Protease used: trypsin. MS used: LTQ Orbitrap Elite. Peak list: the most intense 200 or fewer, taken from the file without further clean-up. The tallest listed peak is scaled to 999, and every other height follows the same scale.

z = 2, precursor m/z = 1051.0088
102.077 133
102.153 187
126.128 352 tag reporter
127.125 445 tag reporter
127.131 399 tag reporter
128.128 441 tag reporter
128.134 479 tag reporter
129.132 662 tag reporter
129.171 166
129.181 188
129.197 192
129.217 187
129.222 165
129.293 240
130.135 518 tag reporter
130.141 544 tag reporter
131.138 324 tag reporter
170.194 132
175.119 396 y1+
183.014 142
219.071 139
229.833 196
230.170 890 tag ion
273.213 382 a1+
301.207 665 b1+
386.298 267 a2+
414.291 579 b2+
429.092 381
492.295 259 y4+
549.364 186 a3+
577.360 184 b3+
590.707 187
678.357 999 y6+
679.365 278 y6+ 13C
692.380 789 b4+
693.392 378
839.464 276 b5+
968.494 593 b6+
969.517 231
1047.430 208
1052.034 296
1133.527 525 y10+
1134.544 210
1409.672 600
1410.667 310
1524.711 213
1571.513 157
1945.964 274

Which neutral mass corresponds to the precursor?
Multiplying (m/z − 1.00728) by 2 gives a neutral mass of 2100.003 Da.

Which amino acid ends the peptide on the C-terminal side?
Arginine [R].

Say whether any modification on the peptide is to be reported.
Yes, as follows: a TMT 6/10/11-plex tag on the N-terminus.

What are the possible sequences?
[+229.1629]-ALYDFEPENDGELGFR
Confidence in the match: 0.99
Other possibilities: n/a